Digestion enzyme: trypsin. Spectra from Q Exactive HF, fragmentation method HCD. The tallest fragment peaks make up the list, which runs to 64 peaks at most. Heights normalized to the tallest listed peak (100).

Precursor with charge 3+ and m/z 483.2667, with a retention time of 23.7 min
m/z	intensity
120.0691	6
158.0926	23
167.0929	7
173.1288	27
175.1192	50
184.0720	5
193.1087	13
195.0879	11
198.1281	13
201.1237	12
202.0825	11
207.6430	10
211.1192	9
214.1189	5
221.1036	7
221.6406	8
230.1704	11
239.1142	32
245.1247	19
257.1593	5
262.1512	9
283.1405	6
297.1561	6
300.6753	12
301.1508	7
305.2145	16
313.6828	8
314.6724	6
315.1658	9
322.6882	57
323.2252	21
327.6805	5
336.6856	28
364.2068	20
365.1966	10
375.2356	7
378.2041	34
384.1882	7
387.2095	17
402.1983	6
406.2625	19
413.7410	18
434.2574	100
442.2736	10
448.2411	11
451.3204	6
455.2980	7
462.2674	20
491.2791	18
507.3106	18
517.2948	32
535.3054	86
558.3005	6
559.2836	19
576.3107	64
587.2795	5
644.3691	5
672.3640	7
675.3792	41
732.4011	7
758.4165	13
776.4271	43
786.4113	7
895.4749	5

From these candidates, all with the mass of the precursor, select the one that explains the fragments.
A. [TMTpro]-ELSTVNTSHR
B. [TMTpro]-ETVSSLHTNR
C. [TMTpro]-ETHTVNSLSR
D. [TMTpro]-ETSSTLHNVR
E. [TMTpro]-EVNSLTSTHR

C - [TMTpro]-ETHTVNSLSR.

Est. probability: 0.99
Peak assignments: y1-NH3 158.0926, internal-TV-CO 173.1288, y1 175.1192, internal-NS-H2O 184.0720, internal-TV 201.1237, internal-NS 202.0825, internal-TH-CO 211.1192, internal-VN 214.1189, internal-TH-H2O 221.1036, internal-TH 239.1142, y2-NH3 245.1247, y2 262.1512, internal-VNS-H2O 283.1405, internal-TVN-H2O 297.1561, internal-VNS 301.1508, tag ion 305.2145, internal-TVN 315.1658, b3-H2O 2+ 327.6805, b3 2+ 336.6856, y3 375.2356, b4-H2O 2+ 378.2041, b4 2+ 387.2095, internal-TVNS 402.1983, a1 406.2625, b1 434.2574, y8-H2O 2+ 448.2411, y4 462.2674, a2 507.3106, b2-H2O 517.2948, b2 535.3054, y5-H2O 558.3005, y5-NH3 559.2836, y5 576.3107, a3 644.3691, b3 672.3640, y6 675.3792, y7-H2O 758.4165, y7 776.4271, y8-H2O 895.4749